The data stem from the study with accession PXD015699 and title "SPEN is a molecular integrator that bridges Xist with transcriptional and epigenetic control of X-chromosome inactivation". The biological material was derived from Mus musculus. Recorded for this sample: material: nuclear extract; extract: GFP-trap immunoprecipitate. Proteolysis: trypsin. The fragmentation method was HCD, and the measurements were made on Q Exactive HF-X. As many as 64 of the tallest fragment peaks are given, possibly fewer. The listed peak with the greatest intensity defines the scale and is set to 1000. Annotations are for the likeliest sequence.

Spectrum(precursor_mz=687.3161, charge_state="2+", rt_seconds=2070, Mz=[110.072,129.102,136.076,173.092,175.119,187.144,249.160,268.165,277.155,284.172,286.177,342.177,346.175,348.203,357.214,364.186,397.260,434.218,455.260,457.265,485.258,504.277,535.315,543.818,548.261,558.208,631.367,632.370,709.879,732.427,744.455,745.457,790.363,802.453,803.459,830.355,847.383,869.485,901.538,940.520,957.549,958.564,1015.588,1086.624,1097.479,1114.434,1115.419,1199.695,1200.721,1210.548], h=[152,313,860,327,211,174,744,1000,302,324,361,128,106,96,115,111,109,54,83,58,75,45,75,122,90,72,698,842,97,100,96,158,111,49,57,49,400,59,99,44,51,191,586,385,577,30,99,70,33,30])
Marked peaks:
175.119 y_1 +R
434.218 y_3 +MQ
548.261 y_4 +N
790.363 y_6 +NQ
847.383 y_7 +G
1097.479 y_9 +SY
277.155 b_2 +YL
364.186 b_3 +S
830.355 y_7-17
346.175 b_3-18
249.160 a_2
136.076 immonium Y
Likeliest peptide: YLSYGNQNMQR, almost certain
Modifications: none | Mass error: -1.3 ppm | Matched intensity: 33% | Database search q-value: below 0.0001 | Protein match: Methylcytosine dioxygenase TET2 (Tet2, Q4JK59) | Location: 1617-1627 | Organism: Mus musculus | Precursor neutral mass: 1372.618 Da